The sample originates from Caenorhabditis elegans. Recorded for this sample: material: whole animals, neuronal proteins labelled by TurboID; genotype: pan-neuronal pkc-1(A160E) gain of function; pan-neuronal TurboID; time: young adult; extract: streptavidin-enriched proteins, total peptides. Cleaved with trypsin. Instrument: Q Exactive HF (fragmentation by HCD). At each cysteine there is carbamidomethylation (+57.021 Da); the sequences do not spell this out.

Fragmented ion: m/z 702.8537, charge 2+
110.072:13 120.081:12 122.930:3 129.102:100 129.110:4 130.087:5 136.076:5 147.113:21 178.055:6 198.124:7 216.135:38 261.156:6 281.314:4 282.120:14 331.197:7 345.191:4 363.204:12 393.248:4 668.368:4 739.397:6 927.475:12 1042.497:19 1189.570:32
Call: SKFDSTASSTFVK
Assignment confidence: very strong
Chemical formula: C62H97N15O22 | Mass error: -0.3 ppm | Share of listed intensity explained: 82% | Cleavages seen: 7 of 12
Assignments: 120.081 = imm(F), 129.102 = y1-H2O, 130.087 = y1-NH3, 147.113 = y1, 198.124 = b2-H2O, 216.135 = b2, 345.191 = b3-H2O, 363.204 = b3, 393.248 = y3, 668.368 = y6, 739.397 = y7, 927.475 = y9, 1042.497 = y10, 1189.570 = y11